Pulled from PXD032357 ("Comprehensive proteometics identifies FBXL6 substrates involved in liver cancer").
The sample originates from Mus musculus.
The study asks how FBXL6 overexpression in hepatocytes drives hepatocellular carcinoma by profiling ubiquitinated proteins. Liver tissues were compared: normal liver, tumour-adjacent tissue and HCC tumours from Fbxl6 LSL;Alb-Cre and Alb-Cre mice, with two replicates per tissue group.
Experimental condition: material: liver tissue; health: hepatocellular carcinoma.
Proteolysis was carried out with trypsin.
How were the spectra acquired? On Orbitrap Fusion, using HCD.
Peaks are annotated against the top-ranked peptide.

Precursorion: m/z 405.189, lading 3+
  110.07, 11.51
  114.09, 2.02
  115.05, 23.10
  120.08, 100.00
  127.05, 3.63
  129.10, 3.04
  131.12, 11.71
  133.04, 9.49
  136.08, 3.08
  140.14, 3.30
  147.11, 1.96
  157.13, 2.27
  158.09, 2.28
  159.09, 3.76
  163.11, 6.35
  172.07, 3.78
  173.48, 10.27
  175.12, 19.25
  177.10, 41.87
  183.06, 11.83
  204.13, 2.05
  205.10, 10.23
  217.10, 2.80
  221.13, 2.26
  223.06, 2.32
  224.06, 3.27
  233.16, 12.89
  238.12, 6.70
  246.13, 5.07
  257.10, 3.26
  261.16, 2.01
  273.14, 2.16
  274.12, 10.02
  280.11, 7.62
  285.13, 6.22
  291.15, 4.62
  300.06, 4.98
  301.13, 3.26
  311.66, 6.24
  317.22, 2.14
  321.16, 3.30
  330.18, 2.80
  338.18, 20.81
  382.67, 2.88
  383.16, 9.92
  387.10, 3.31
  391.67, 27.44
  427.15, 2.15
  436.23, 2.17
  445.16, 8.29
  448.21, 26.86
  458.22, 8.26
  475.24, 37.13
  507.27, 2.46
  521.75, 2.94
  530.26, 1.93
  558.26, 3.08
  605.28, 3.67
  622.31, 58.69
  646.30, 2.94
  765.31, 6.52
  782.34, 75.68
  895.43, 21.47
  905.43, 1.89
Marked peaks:
175.12	y(1) +R
338.18	y(2) +Y
475.24	y(3) +H
238.12	y(3)^2
622.31	y(4) +F
311.66	y(4)^2
782.34	y(5) +C(cam)
391.67	y(5)^2
895.43	y(6) +L
448.21	y(6)^2
521.75	y(7)^2 +F
115.05	b(2) +GG
172.07	b(3) +G
158.09	y(1)-17
321.16	y(2)-17
458.22	y(3)-17
605.28	y(4)-17
765.31	y(5)-17
383.16	y(5)-17^2
301.13	b(4)-18
177.10	internal GF-28
205.10	internal GF
233.16	internal FL-28
246.13	internal LC(cam)-28
261.16	internal FL
274.12	internal LC(cam)
285.13	internal FH
445.16	internal C(cam)FH
110.07	immonium H
120.08	immonium F
133.04	immonium C(cam)
136.08	immonium Y
Likeliest peptide: GGGFLC(cam)FHYR, 0.99
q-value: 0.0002
From protein: G patch domain-containing protein 3 (Gpatch3, Q8BIY1)
Protein's organism: Mus musculus
Measured neutral mass: 1212.545 Da
Stretches of unproven order: none